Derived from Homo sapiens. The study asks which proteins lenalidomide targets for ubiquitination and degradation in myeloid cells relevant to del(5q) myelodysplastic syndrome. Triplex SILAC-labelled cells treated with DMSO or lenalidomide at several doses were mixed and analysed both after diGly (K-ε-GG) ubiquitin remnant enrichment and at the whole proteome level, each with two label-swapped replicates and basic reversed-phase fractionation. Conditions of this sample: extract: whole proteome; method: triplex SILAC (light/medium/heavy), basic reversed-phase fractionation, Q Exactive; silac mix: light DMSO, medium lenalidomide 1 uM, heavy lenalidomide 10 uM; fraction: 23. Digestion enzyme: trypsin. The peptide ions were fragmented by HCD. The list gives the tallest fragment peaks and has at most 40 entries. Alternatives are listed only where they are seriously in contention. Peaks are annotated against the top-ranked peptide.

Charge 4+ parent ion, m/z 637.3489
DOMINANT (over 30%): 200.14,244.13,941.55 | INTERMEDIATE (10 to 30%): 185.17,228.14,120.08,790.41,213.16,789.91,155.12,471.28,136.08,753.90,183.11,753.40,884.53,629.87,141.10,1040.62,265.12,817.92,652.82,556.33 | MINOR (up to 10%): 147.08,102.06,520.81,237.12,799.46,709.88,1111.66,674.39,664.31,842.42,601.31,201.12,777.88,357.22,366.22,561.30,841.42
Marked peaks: {"y4": 561.30, "y5": 674.39, "y7": 884.53, "y8": 941.55, "y8++": 471.28, "y9": 1040.62, "y9++": 520.81, "y10": 1111.66, "y10++": 556.33, "y11++": 629.87, "y12++": 709.88, "y13++": 753.40, "y14++": 817.92, "b2": 213.16, "b8": 799.46, "a2": 185.17, "AVG internal": 228.14, "imm(E)": 102.06, "imm(F)": 120.08, "y13++ iso1": 753.90}
Leading candidate: LVVSSLEALESC[Carbamidomethyl]FAVGPIIEKER
Probability correct: 0.99
Elemental formula: C113H188N28O36S; Theoretical neutral mass: 2545.3462 Da; Intensity explained: 45%; Precursor neutral mass: 2545.366 Da; Residues the ladder does not order: L1-V2, V3-A8, P17-I18, E20-R23